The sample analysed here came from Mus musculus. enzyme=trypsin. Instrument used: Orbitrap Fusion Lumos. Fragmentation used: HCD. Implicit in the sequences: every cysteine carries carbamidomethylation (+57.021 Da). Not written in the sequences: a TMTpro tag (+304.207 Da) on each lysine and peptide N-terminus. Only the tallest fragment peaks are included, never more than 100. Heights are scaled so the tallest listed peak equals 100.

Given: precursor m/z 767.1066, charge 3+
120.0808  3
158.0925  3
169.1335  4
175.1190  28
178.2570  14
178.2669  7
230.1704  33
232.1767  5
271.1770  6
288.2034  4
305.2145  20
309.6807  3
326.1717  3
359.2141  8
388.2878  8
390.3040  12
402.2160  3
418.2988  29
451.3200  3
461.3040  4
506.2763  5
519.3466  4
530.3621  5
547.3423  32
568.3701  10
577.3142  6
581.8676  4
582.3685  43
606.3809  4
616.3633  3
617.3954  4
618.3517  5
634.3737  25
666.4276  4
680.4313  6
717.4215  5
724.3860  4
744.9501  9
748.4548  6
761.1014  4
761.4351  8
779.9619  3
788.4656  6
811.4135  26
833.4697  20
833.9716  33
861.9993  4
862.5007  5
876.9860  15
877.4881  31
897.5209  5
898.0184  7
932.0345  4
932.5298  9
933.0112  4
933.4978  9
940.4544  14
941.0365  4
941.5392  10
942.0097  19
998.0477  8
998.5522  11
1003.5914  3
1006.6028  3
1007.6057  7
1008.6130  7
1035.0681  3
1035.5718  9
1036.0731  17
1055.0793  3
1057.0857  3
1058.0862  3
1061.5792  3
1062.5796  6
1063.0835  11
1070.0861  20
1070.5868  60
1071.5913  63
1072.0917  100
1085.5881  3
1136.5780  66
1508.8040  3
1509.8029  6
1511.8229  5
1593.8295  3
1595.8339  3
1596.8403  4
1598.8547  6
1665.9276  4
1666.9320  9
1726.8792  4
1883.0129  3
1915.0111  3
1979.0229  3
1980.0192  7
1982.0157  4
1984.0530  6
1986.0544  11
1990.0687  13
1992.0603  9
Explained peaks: 175.1190: y1+ +R; 288.2034: y2+ +L; 506.2763: y4+ +SM; 577.3142: y5+ +A; 724.3860: y6+ +F; 811.4135: y7+ +S; 940.4544: y8+ +E; 1136.5780: y10+ +PV; 1665.9276: y12+ +PK; 833.4697: y12++; 876.9860: y13++ +S; 418.2988: b1+ +L; 547.3423: b2+ +E; 634.3737: b3+ +S; 582.3685: b5++ +PK; 680.4313: b7++ +PV; 744.9501: b8++ +E; 788.4656: b9++ +S; 861.9993: b10++ +F; 897.5209: b11++ +A; 941.0365: b12++ +S; 158.0925: y1-NH3+; 271.1770: y2-NH3+; 402.2160: y3-NH3+; 616.3633: b3-H2O+; 932.0345: b12-H2O++; 932.5298: b12-NH3++; 998.0477: b13-NH3++; 390.3040: a1+; 519.3466: a2+; 606.3809: a3+; 761.1014: p-H2O+++; 761.4351: p-NH3+++; 326.1717: int PVE; 617.3954: int SPK; 120.0808: immonium F; 305.2145: cleaved tag; 833.9716: y12++ 13C; 862.5007: b10++ 13C; 898.0184: b11++ 13C; 998.5522: b13-NH3++ 13C
Leading candidate: LESPKPVESFASMLR
ID confidence: 0.99
Chemical formula: C91[13C]14H173N21[15N]4O29S; Precursor mass error: +3.3 ppm; Explained intensity: 45%; Backbone bonds with an ion: 12 of 14; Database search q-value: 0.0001; Protein match: Small ribosomal subunit protein bS1m (Mrps28, Q9CY16); Location: 70-84; Organism: Mus musculus; Stretches of unproven order: P4-K5, P6-V7